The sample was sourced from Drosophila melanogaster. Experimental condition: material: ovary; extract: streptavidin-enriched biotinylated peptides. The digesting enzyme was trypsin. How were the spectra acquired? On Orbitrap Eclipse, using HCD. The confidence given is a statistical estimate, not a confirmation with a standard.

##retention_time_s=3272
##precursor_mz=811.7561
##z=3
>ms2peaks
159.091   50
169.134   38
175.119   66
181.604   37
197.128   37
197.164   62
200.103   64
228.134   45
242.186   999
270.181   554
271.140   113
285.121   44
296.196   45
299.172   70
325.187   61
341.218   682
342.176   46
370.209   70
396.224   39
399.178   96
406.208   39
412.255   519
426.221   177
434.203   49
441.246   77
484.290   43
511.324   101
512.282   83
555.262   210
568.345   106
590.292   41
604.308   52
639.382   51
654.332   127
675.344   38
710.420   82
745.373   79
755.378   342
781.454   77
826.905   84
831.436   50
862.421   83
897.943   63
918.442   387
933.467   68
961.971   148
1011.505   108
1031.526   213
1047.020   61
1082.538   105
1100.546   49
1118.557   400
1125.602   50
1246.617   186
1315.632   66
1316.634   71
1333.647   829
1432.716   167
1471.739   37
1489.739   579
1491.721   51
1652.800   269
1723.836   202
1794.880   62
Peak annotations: 175.119: y(1), 426.221: y(4), 555.262: y(5), 654.332: y(6), 755.378: y(7), 918.442: y(8), 1031.526: y(9), 1118.557: y(10), 1246.617: y(11), 1333.647: y(12), 1432.716: y(13), 1489.739: y(14), 745.373: y(14)^2+, 1652.800: y(15), 826.905: y(15)^2+, 1723.836: y(16), 862.421: y(16)^2+, 1794.880: y(17), 897.943: y(17)^2+, 933.467: y(18)^2+, 961.971: y(19)^2+, 1011.505: y(20)^2+, 1047.020: y(21)^2+, 1082.538: y(22)^2+, 270.181: b(2), 341.218: b(3), 412.255: b(4), 511.324: b(5), 568.345: b(6), 639.382: b(7), 710.420: b(8), 781.454: b(9), 1100.546: y(10)-H2O, 1315.632: y(12)-H2O, 1471.739: y(14)-H2O, 242.186: a(2), 200.103: GAA internal, 228.134: AVG internal, 271.140: GAAA internal, 299.172: AAVG internal, 1316.634: y(12)-H2O 13C
Proposed sequence: [Carbamidomethyl]-VLAAVGAAAYGVSQSLYTVEGGHR
Certainty: moderate